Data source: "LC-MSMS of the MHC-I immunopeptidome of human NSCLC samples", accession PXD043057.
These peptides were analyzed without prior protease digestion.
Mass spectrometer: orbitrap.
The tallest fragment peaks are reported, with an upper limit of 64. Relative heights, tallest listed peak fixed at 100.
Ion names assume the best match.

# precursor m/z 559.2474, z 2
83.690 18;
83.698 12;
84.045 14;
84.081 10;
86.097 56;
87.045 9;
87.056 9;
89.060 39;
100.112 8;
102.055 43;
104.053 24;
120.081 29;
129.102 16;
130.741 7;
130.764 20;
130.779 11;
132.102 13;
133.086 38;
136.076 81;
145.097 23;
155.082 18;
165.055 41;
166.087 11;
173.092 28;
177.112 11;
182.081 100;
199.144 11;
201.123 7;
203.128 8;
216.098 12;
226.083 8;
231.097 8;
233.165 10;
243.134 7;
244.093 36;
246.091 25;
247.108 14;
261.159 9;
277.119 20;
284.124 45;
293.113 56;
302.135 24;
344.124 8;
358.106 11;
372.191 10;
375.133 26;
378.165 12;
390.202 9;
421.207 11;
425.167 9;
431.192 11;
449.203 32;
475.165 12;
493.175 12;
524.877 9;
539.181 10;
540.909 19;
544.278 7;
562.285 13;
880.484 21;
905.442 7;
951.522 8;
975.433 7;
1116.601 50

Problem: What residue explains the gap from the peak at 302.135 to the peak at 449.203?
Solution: The match is phenylalanine (F): gap 147.068, residue mass 147.068.

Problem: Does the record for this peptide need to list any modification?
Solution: None to report.

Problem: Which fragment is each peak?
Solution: 182.081 y1 +Y; 425.167 y3 +NE; 173.092 b2 +AT; 302.135 b3 +E; 449.203 b4 +F; 562.285 b5 +I; 293.113 y2-H2O; 539.181 y4-NH3; 155.082 b2-H2O; 284.124 b3-H2O; 431.192 b4-H2O; 544.278 b5-H2O; 145.097 a2; 421.207 a4; 216.098 NE-CO internal; 226.083 NE-H2O internal; 231.097 TE internal; 233.165 FI-CO internal; 244.093 NE internal; 246.091 MN internal; 261.159 FI internal; 277.119 EF internal; 372.191 EFI-H2O internal; 375.133 MNE internal; 378.165 TEF internal; 390.202 EFI internal; 84.045 immonium E-H2O; 86.097 immonium L/I; 87.056 immonium N; 102.055 immonium E; 104.053 immonium M; 120.081 immonium F; 136.076 immonium Y

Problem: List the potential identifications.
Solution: {"ATEFIMNEY": "confident, 99%"}